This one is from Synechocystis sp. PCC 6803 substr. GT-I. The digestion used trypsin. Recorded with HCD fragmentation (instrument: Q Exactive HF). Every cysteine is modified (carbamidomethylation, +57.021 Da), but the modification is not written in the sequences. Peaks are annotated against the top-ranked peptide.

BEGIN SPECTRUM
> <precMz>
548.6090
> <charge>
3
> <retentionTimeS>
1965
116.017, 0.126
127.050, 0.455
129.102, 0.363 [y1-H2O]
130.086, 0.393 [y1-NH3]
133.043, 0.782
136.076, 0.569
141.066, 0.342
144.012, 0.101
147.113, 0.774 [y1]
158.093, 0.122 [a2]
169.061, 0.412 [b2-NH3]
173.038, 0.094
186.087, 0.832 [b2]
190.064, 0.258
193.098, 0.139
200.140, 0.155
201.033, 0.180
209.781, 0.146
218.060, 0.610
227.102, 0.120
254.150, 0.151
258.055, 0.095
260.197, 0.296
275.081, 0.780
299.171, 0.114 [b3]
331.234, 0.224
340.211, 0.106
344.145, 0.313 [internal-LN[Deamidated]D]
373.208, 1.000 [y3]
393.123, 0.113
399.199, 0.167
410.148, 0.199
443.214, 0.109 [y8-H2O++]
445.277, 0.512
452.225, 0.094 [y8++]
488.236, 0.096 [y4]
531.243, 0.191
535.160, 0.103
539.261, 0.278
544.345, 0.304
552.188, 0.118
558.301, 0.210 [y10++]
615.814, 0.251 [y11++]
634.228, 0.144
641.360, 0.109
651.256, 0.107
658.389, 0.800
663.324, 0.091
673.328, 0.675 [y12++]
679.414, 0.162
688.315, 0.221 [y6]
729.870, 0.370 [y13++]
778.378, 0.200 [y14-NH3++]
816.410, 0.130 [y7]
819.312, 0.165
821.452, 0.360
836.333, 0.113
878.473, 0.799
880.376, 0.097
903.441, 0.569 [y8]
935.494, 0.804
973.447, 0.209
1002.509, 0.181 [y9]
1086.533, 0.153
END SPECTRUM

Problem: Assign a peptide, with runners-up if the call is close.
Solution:
1. ANLN[Deamidated]DLVSKAEDPEK (0.99)

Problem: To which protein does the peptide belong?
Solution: Membrane-associated protein Vipp1 (vipp1, Q55707), residues 13 to 27.

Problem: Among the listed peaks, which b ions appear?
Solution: b2 and b3.

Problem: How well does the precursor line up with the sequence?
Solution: The calculated value is m/z 548.6089, and the resulting error is +0.1 ppm.